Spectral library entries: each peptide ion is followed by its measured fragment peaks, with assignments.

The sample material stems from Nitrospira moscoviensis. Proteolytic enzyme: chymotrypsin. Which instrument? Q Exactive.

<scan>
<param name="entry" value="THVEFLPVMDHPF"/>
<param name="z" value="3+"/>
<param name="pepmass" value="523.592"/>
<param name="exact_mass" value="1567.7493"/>
<masses>110.07 120.08 123.08 129.10 132.10 136.08 156.08 159.09 162.10 166.06 166.09 169.13 181.16 188.07 190.10 195.09 197.13 199.17 201.12 207.10 209.14 222.09 225.10 229.12 233.17 235.12 237.14 239.11 253.09 263.14 267.12 279.12 338.18 348.17 356.14 364.18 366.13 366.18 376.19 382.19 384.13 394.17 400.20 421.70 443.20 449.22 455.21 467.23 483.20 487.23 497.22 511.20 513.25 515.23 552.26 580.25 586.30 596.28 614.29 646.27 727.38 745.33 769.38 842.39</masses>
<heights>573 705 54 346 51 186 114 81 108 50 139 411 75 58 60 67 178 179 86 61 47 78 96 68 92 114 65 701 142 999 176 94 350 51 45 46 97 45 47 99 326 97 100 47 135 42 121 476 117 46 42 43 45 100 170 237 140 74 407 203 182 110 230 121</heights>
<assignment>"imm(H)" "imm(F)" "" "" "" "" "" "" "" "" "y1+" "internal PV-CO" "" "" "" "" "internal PV" "" "internal VE-CO" "" "internal HV-CO" "" "internal DH-CO" "internal VE" "" "internal HP" "internal HV" "b2+" "internal DH" "y2+" "" "" "b3+" "internal HVE-H2O" "" "" "" "internal HVE" "internal VEF" "y3-H2O+" "internal MDH" "" "y3+" "y7++" "internal PVMD" "b4-H2O+" "" "b4+" "internal VMDH" "" "y4-H2O+" "" "internal HVEF" "y4+" "" "internal PVMDH" "a5+" "b5-H2O+" "b5+" "y5+" "b6+" "y6+" "" "y7+"</assignment>
</scan>
Conf.: 99%

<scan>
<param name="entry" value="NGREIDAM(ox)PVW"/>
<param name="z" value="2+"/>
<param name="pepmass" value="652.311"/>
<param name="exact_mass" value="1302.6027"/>
<masses>101.07 102.06 104.05 110.07 113.07 115.09 120.08 129.10 132.10 136.08 143.12 146.06 150.06 155.08 156.08 159.08 159.09 165.06 166.09 169.13 173.13 181.10 182.08 183.15 186.09 186.12 188.07 197.09 197.13 200.14 201.12 205.10 215.14 228.14 229.15 231.10 245.10 279.13 304.17 370.17 378.69 401.22 420.20 452.20 504.27 542.30 570.30 657.32 668.31 685.33 727.37 739.34 741.38 756.37 796.44 811.41 813.40 839.40 886.38 903.40 988.42 1007.51 1071.53 1115.55</masses>
<heights>57 50 33 83 21 32 84 382 30 104 45 22 37 20 23 28 85 22 27 999 30 23 44 22 44 24 263 33 304 29 35 104 29 23 24 45 31 21 46 30 50 87 25 28 56 21 25 23 23 206 23 22 21 281 26 131 22 180 29 402 23 28 35 21</heights>
<assignment>"" "imm(E)" "imm(M)" "" "" "" "" "" "" "" "" "" "" "" "" "" "imm(W)" "" "" "" "" "" "" "" "" "" "" "" "" "" "" "y1+" "" "" "" "" "" "" "y2+" "b7-NH3++" "b7++" "y3+" "" "b8++" "" "a5+" "b5+" "" "b6-NH3+" "b6+" "" "b7-NH3+" "" "b7+" "" "" "" "b8-CH4SO+" "b8-NH3+" "b8+" "" "" "" ""</assignment>
</scan>
Conf.: 99%

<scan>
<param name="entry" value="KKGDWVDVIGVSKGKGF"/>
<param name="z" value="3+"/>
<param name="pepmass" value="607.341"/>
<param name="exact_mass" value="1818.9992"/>
<masses>129.10 130.07 136.08 155.08 159.09 165.06 166.09 169.10 171.11 173.13 182.08 183.15 185.17 186.12 187.11 201.12 212.10 215.10 216.13 223.11 225.04 239.09 257.20 283.18 311.17 312.18 314.22 343.70 351.20 359.13 372.22 390.23 401.26 408.23 411.24 415.21 429.25 446.77 450.75 536.32 550.80 557.34 589.35 614.37 615.32 623.35 676.38 701.33 714.40 716.39 722.42 730.37 761.43 772.93 779.44 790.42 829.42 892.53 900.50 928.49 946.51 1003.53 1098.60 1100.59</masses>
<heights>999 116 184 94 189 113 143 52 61 54 121 91 73 179 119 119 122 94 388 59 67 87 73 175 95 57 97 112 81 70 58 95 120 196 66 187 124 52 88 167 350 154 140 83 87 377 128 61 82 57 105 61 52 72 583 219 410 172 64 352 67 252 52 107</heights>
<assignment>"b2++" "" "" "" "imm(W)" "" "y1+" "internal VS-H2O" "internal IG" "" "" "" "" "internal KG" "internal VS" "" "" "internal VD" "internal SK" "y2+" "" "" "b2+" "" "" "y6++" "b3+" "" "y3+" "internal GDW" "internal GVSK" "y8++" "" "y4+" "b4-H2O+" "b7++" "b4+" "y9++" "" "y5+" "" "" "" "" "b5+" "y6+" "" "" "" "" "y7+" "" "y8-H2O+" "" "y8+" "" "b7+" "y9+" "a8+" "b8+" "" "" "b10+" ""</assignment>
</scan>
Conf.: 99%

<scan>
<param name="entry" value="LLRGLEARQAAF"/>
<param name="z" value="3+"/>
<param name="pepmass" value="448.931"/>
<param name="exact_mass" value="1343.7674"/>
<masses>101.07 102.06 103.05 110.07 112.09 115.09 120.08 129.10 130.07 131.05 136.08 149.06 155.12 166.09 199.18 211.12 219.12 227.18 237.12 253.17 259.62 263.20 346.55 356.20 383.28 399.25 416.24 427.25 441.29 446.77 447.28 455.29 462.77 463.80 470.29 484.29 489.79 498.29 505.32 510.80 518.24 518.82 519.32 532.33 534.33 540.84 546.32 553.38 554.34 554.84 568.35 576.36 589.31 590.35 617.31 643.33 649.37 654.43 663.36 682.43 753.46 758.42 769.43 892.54</masses>
<heights>32 18 31 20 16 27 999 62 16 20 13 19 21 555 57 13 37 17 26 17 13 41 14 14 22 23 21 16 13 21 12 177 17 19 30 15 12 16 73 37 22 11 179 11 12 295 18 20 24 194 13 402 14 92 24 20 33 16 17 65 15 60 19 21</heights>
<assignment>"imm(Q)" "imm(E)" "" "" "imm(R-NH3)" "" "imm(F)" "" "" "" "" "" "" "y1+" "a2+" "" "" "b2+" "y2+" "" "" "" "" "" "b3+" "" "" "internal ARQA" "" "b8-NH3++" "" "b8++" "" "" "" "" "" "" "" "b9-NH3++" "" "" "b9++" "" "" "" "b10-NH3++" "b5+" "" "b10++" "" "" "" "b11++" "" "" "" "a6+" "y6+" "b6+" "b7+" "" "" "b8-NH3+"</assignment>
</scan>
Conf.: 99%